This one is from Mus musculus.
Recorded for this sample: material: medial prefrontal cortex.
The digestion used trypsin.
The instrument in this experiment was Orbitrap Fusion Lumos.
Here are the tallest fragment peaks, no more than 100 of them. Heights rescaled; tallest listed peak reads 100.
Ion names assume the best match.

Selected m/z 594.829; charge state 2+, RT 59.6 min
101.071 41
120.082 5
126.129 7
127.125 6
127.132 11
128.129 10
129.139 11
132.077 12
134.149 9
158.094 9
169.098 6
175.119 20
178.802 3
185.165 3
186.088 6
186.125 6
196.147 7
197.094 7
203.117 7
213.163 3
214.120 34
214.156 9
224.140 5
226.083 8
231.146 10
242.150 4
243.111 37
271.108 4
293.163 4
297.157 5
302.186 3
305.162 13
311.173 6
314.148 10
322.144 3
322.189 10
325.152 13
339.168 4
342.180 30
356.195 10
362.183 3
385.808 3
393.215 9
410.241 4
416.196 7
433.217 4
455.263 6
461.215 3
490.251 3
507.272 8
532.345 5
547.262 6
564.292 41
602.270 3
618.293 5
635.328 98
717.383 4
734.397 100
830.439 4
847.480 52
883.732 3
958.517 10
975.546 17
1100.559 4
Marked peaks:
175.119 y1
322.189 y2
507.272 y4
564.292 y5
635.328 y6
734.397 y7
847.480 y8
975.546 y9
214.120 b2
342.180 b3
455.263 b4
158.094 y1-NH3
305.162 y2-NH3
433.217 y3-NH3
547.262 y5-NH3
958.517 y9-NH3
197.094 b2-NH3
325.152 b3-NH3
186.125 a2
185.165 int. LV-CO
186.088 int. GQ
213.163 int. LV
214.156 int. QL-CO
242.150 int. QL
243.111 int. NQ
314.148 int. AGGQ
356.195 int. NQL
101.071 imm(Q)
120.082 imm(F)
Candidate: VNQLVAGGQFR, 0.99
Modified residues: none
Theoretical neutral mass: 1187.6411 Da
From protein: Synaptophysin (Syp, Q62277)
Residues: 10-20
Residues the ladder does not order: V1-N2, G8-Q9